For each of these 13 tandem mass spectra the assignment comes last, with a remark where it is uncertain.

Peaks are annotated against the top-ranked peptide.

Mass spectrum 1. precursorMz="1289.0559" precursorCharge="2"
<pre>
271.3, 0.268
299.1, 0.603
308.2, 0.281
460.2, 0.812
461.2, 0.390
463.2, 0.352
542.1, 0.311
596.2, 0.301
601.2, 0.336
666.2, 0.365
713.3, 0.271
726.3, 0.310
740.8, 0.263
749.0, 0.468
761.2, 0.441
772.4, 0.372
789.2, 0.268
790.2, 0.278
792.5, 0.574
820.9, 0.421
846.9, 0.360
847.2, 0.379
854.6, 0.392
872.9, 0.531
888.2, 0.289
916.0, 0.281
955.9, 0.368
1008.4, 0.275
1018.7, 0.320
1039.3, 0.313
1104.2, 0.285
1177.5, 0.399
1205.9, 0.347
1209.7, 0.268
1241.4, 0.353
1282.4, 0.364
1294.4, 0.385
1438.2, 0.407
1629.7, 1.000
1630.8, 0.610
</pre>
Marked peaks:
- y4, 460.2
- y14, 1629.7
- b7, 749.0
- y14 iso1, 1630.8
ID: SDSTDNEQAPIAC(+57.02)ISSYYDPTSR
Probability correct: 55%
Lower-ranked matches: none of these, probability 45%

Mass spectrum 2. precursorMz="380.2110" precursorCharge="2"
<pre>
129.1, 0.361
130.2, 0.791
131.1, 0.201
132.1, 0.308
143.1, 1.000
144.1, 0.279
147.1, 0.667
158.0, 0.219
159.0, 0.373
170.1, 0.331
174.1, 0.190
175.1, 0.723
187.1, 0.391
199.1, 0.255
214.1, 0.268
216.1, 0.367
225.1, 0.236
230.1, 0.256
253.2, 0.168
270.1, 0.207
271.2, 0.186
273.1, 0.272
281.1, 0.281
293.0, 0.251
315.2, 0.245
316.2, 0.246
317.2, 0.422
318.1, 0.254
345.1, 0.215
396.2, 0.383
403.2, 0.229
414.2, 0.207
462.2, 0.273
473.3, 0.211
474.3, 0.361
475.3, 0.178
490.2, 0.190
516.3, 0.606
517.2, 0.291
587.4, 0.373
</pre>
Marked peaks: no ion series assigned
ID: none found

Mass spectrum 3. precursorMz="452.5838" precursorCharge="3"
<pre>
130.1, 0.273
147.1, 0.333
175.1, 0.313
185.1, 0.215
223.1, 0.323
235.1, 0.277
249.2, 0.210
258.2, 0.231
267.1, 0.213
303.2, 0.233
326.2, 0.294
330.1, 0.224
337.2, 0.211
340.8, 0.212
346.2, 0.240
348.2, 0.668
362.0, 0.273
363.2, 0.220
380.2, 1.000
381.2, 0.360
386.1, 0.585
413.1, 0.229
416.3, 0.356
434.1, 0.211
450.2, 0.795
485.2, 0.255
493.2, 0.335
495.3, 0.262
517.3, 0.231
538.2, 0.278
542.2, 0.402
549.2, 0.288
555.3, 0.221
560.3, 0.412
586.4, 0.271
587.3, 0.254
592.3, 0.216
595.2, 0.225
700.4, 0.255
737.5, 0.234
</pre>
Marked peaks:
- y1, 147.1
- y3, 303.2
- y4, 450.2
- y5, 549.2
- b3, 380.2
- b4, 493.2
- b5, 592.3
- b3 iso1, 381.2
ID: IEHIVNTVM(+15.99)GVK
Probability correct: 98%

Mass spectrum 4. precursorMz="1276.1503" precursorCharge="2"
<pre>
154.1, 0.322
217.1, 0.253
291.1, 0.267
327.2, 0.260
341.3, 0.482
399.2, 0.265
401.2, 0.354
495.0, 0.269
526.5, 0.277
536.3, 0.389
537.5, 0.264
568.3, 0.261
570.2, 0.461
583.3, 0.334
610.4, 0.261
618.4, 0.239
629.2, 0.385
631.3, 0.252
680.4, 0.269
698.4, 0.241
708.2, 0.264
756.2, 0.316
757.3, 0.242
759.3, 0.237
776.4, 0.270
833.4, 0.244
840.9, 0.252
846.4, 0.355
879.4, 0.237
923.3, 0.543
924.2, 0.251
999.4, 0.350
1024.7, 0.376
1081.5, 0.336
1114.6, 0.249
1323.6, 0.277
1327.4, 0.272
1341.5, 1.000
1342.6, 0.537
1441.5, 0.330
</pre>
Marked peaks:
- y8, 923.3
- y9, 1024.7
- y10, 1081.5
- y12, 1341.5
- y6-NH3, 708.2
- y12-H2O, 1323.6
- b6-H2O, 610.4
- y8 iso1, 924.2
- y12 iso1, 1342.6
ID: NLSEAILAGELVPYGTPTYESAQK
Probability correct: 60%
Lower-ranked matches: none of these, probability 40%

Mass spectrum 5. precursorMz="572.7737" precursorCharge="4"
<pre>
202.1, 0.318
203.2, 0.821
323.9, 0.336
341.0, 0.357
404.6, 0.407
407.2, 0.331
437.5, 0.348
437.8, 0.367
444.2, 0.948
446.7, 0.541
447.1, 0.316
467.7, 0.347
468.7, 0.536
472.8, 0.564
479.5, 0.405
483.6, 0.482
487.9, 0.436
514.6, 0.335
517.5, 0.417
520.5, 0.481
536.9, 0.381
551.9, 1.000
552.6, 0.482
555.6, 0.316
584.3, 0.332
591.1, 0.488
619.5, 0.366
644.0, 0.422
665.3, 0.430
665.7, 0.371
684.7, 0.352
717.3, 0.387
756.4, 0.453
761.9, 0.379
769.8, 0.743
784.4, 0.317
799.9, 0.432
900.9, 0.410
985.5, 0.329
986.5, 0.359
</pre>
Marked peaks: no ion series assigned
ID: no peptide assigned

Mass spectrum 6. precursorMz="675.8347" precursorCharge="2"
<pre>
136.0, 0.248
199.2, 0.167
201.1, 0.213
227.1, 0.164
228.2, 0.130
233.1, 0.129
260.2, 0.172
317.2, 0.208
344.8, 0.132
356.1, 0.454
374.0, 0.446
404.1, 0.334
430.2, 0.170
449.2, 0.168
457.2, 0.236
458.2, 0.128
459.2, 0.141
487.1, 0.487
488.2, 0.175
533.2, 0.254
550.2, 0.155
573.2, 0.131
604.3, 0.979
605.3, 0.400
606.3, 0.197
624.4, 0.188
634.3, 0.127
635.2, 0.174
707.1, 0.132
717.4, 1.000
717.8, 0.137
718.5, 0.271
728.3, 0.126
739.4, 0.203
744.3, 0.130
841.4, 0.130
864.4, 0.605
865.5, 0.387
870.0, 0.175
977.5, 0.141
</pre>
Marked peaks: no ion series assigned
ID: unknown

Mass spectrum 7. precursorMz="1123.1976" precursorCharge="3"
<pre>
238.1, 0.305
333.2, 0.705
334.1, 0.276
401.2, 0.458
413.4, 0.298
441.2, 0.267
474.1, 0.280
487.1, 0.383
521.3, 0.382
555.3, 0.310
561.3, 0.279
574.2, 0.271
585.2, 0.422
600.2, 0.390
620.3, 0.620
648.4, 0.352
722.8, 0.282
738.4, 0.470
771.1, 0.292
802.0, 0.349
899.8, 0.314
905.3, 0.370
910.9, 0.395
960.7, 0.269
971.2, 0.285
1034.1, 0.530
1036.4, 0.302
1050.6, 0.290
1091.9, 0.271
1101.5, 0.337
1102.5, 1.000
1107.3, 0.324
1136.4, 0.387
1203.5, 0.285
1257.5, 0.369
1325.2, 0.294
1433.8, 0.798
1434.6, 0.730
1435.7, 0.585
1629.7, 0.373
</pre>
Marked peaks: no ion series assigned
ID: none found

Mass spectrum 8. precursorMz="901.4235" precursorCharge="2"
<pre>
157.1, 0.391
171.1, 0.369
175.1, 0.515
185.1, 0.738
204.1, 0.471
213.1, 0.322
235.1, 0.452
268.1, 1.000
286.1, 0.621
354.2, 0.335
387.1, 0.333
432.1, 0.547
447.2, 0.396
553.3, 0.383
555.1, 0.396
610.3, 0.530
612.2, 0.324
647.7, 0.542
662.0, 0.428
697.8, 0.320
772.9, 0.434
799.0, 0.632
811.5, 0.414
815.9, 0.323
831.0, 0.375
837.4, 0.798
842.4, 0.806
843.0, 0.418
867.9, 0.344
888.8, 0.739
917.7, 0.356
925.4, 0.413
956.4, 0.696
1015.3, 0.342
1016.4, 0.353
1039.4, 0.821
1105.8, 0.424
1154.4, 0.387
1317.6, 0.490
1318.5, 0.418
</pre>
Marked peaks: no ion series assigned
ID: unassigned

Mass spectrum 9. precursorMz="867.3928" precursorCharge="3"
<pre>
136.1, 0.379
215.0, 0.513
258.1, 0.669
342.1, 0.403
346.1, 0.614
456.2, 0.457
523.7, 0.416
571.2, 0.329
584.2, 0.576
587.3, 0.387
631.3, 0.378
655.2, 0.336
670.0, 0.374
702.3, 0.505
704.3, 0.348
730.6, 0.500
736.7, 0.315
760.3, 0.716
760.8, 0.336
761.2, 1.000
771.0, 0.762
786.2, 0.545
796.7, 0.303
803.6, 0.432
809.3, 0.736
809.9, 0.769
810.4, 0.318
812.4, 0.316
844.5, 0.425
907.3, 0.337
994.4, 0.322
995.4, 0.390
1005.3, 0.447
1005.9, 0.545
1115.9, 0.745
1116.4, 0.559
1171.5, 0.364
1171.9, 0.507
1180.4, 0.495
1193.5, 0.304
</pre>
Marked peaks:
- y3, 346.1
- y5, 587.3
- y6, 702.3
- y8, 994.4
- y10, 1193.5
- y17 2+, 1005.9
- b12 2+, 704.3
- b14 2+, 803.6
- imm(Y), 136.1
ID: MTVEQYAPEDNQAQEYDQLAQK at M+1
Probability correct: 90%

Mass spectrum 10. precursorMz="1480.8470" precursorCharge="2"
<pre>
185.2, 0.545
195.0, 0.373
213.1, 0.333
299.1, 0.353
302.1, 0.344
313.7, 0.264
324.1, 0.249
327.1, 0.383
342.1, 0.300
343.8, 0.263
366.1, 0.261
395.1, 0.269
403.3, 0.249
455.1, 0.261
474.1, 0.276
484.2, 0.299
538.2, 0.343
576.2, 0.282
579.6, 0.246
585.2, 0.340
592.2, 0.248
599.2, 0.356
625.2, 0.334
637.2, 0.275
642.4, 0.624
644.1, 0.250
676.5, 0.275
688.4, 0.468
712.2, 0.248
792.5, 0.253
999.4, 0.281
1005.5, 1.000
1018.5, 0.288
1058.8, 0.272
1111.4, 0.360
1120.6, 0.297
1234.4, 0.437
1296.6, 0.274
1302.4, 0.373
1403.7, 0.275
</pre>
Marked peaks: no ion series assigned
ID: not identified

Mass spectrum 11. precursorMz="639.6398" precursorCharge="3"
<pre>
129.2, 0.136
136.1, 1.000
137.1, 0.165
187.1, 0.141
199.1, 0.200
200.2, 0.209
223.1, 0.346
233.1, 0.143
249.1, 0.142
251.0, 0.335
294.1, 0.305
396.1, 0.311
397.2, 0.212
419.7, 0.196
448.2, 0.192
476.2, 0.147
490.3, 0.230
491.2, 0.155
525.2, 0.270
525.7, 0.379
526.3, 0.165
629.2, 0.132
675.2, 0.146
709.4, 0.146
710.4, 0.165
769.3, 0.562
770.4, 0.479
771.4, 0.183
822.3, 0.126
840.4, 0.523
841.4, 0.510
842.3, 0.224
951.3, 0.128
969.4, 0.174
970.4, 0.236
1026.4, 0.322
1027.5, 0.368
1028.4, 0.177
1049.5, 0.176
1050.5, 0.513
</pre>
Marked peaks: no ion series assigned
ID: no reliable match

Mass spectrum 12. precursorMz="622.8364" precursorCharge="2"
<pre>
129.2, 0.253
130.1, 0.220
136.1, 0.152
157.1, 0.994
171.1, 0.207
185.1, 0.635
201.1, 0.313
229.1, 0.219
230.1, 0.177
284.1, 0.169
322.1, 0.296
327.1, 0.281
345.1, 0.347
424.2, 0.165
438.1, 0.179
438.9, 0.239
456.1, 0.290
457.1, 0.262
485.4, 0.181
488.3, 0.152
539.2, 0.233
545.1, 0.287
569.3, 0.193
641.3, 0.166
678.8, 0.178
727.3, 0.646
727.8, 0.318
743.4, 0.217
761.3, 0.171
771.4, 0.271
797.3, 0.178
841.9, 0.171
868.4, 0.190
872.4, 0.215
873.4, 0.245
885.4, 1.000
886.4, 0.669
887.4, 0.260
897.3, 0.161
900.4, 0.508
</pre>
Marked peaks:
- y3, 345.1
- y8 2+, 488.3
- b4, 545.1
- b6, 771.4
- b7, 900.4
- y3-H2O, 327.1
- y4-H2O, 456.1
- y5-H2O, 569.3
- b5-NH3, 641.3
- a1, 129.2
ID: RLDC(+57.02)LLEPTK
Probability correct: 80%
Lower-ranked matches: none of these, probability 20%

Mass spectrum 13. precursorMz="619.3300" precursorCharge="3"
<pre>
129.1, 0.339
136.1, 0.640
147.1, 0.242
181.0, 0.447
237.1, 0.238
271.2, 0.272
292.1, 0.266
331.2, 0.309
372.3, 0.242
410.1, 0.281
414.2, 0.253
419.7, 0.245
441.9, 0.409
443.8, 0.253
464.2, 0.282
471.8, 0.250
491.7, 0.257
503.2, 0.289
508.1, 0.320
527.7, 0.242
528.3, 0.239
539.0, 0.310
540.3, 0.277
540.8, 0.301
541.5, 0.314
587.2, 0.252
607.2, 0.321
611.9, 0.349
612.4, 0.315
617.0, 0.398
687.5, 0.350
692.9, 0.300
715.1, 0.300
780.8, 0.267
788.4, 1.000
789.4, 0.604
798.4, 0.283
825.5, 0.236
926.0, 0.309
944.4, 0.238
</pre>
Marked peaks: no ion series assigned
ID: unidentified

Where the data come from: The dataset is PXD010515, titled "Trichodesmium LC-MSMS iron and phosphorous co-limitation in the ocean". The sample derives from Trichodesmium erythraeum IMS101. Sample conditions: strain: IMS101. The sample was digested using trypsin. Instrument | Orbitrap Fusion. Fragments were measured at unit resolution, so match them within 0.5 m/z.